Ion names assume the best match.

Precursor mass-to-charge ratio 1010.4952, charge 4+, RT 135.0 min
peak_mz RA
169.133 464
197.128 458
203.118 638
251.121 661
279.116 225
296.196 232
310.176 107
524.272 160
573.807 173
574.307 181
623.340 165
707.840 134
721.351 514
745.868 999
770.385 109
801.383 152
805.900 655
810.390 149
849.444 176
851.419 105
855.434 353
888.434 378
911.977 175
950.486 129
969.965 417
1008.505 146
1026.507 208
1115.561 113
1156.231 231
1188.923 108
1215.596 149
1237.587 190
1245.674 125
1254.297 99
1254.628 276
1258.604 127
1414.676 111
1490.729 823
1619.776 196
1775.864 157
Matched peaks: 169.133 = internal-PV-CO | 197.128 = internal-PV | 251.121 = a2+ | 279.116 = b2+ | 296.196 = internal-PVV | 310.176 = y2+ | 574.307 = b5+ | 721.351 = y6+ | 745.868 = y13++ | 801.383 = y14-H2O++ | 810.390 = y14++ | 849.444 = y7+ | 888.434 = y16++ | 969.965 = y17++ | 1026.507 = y18++ | 1188.923 = y33+++ | 1237.587 = y10+ | 1254.297 = y35+++ | 1254.628 = y35+++ M+1 | 1258.604 = y22++ | 1490.729 = y13+ | 1619.776 = y14+ | 1775.864 = y16+
Leading candidate: FMPVVGPFGAGHQVVSYDVLYGVEPGVC(cam)EVKPGQEYK
Probability: 0.90
Competing matches: -
Mods: carbamidomethylation on C28; Elemental formula: C186H276N44O53S2; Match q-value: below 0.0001; Source protein: Bacteriocin (aq_1760, O67639); Species: Aquifex aeolicus; Observed mass: 4037.952 Da; Residues the ladder does not order: F1-M2, P3-V4, G6-V15, S16-V19, G22-V23, P25-V27, C28-V30, P32-E35, Y36-K37

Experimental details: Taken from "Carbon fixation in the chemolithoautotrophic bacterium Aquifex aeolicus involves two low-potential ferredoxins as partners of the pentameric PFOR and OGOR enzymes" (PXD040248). Biological source: Aquifex aeolicus. Cells lysed, total soluble and membrane proteins solubilised in 5% SDS, trypsin digested on S-Trap micro columns; nano-LC C18 (EASY-spray) on Q Exactive Plus, top-10 data-dependent acquisition, Proteome Discoverer/Sequest search. Experimental condition: strain: VF5; material: cells; medium: SME mineral medium with thiosulfate under H2/CO2; time: late exponential phase; extract: total protein extract (5% SDS), S-Trap digestion. The sample was digested using trypsin. The method of fragmentation was HCD.